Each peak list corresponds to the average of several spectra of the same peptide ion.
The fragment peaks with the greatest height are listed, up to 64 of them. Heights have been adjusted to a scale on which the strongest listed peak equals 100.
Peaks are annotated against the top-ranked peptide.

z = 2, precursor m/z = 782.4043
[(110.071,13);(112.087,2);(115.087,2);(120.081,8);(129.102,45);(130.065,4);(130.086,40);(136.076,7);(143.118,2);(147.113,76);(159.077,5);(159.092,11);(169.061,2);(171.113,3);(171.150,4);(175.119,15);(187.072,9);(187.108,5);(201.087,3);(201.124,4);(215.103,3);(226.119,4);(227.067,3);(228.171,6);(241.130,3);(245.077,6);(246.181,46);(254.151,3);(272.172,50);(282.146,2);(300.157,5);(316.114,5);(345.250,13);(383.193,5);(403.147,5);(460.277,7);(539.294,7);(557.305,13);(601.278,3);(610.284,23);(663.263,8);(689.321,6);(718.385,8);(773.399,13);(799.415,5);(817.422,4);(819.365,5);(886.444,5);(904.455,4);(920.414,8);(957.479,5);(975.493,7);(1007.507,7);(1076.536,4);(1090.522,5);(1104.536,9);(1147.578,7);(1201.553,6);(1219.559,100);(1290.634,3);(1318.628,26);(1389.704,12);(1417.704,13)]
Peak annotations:
ion	m/z
y1 +K	147.113
y2 +V	246.181
y3 +V	345.250
y4 +D	460.277
y9	1007.507
b2 +EG	187.072
b3 +I	300.157
b5 +TR	557.305
b7 +PY	817.422
b8 +S	904.455
b9 +A	975.493
b10 +E	1104.536
b11 +D	1219.559
b11^2	610.284
b12 +V	1318.628
b13 +V	1417.704
y1-18	129.102
y1-17	130.086
y2-18	228.171
b2-18	169.061
b3-18	282.146
b4-18	383.193
b5-18	539.294
b7-18	799.415
b8-18	886.444
b9-18	957.479
b11-18	1201.553
b11-18^2	601.278
a2	159.077
a10	1076.536
a12	1290.634
a13	1389.704
p-18^2	773.399
internal GI-28	143.118
internal GI	171.113
internal DV-28	187.108
internal AE	201.087
internal DV	215.103
internal ED-18	227.067
internal ED	245.077
internal AED	316.114
internal SAED	403.147
internal PYSAED	663.263
immonium R-17	112.087
immonium Y	136.076
Top candidate: EGITRPYSAEDVVK, firm, 99%
Formula: C68H110N18O24 | Monoisotopic mass: 1562.7940 Da | Share of listed intensity explained: 79% | From protein: Isocitrate lyase (aceA, P0A9G6) | Protein's organism: Escherichia coli

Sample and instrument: The sample was prepared from Escherichia coli. Precursor fragmentation: HCD.